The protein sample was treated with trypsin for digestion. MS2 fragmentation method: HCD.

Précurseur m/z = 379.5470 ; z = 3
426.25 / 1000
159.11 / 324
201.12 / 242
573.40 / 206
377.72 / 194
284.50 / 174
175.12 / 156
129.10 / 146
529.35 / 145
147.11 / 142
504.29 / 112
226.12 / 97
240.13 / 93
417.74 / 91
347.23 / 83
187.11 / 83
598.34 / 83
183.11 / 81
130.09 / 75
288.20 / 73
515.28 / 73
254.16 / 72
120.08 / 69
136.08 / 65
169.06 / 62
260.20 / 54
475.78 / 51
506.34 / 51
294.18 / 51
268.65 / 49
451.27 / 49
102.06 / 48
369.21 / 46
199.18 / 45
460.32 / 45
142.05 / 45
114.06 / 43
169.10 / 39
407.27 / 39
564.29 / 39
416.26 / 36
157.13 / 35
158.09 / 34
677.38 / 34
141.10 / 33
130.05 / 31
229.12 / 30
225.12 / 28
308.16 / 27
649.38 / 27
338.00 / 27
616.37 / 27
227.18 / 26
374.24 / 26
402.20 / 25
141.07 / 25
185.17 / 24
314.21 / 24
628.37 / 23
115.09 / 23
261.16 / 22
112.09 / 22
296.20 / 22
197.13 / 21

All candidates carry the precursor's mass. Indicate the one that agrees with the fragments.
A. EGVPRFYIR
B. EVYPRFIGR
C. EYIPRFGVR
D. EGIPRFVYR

It is A, EGVPRFYIR. The number of matched b and y ions is 8 for A, 3 for B, 2 for C and 3 for D.

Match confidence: 0.99
Peak assignments:
y6 2+	426.25
y5 2+	377.72
y6 3+	284.50
y1	175.12
y8 2+	504.29
y6-NH3 2+	417.74
y4	598.34
y2	288.20
int. PR	254.16
imm. F	120.08
imm. Y	136.08
b2-H2O	169.06
y7 2+	475.78
y3	451.27
a1	102.06
y5-NH3 2+	369.21
int. PRFY	564.29
y1-NH3	158.09
int. PRFYI	677.38
imm. R-NH3	112.09
int. VP	197.13